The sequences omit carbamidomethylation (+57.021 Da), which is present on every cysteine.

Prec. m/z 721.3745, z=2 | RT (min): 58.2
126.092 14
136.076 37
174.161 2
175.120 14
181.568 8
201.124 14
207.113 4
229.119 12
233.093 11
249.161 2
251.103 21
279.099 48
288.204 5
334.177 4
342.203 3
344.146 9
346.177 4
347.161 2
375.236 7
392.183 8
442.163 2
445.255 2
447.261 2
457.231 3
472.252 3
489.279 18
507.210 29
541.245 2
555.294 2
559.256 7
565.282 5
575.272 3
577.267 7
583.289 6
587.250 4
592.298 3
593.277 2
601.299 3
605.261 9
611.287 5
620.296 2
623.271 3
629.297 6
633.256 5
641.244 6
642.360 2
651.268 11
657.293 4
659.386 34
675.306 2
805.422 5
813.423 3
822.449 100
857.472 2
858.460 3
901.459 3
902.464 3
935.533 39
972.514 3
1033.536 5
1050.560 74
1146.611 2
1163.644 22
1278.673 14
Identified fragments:
y1	175.12
y2	288.20
y3	375.24
y4	489.28
y5	659.39
y6	822.45
y7	935.53
y8	1050.56
y9	1163.64
y10	1278.67
b2	279.10
b3	392.18
b4	507.21
b5	620.30
y4-NH3	472.25
y5-NH3	642.36
y6-NH3	805.42
y8-NH3	1033.54
y9-NH3	1146.61
a2	251.10
a5	592.30
internal SI	201.12
internal DI	229.12
internal YK[Acetyl]	334.18
internal IDI	342.20
internal DID	344.15
internal IYK[Acetyl]	447.26
internal DIDI	457.23
imm. K(ac)-NH3	126.09
imm. Y	136.08
Suggested sequence: YDIDIYK[Acetyl]NSIR (prob. 99%)
Theoretical neutral mass: 1440.7249 Da
Bonds covered: 10 of 10
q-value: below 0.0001
Organism: Saccharomyces cerevisiae
Measured neutral mass: 1440.734 Da
Stretches of unproven order: none

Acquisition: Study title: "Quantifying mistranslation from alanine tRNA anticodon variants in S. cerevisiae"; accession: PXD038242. Species of origin: Saccharomyces cerevisiae. Bead-beating lysis, reduction/alkylation, LysC digestion (or Sulfo-NHS acetylation plus trypsin for Lys variants), C18 stage-tip desalting; C18 nanoLC 95-min gradient, Orbitrap Eclipse data-dependent HCD MS/MS. Peptides were generated by digestion with trypsin. Acquisition details: instrument Orbitrap Eclipse, fragmentation HCD.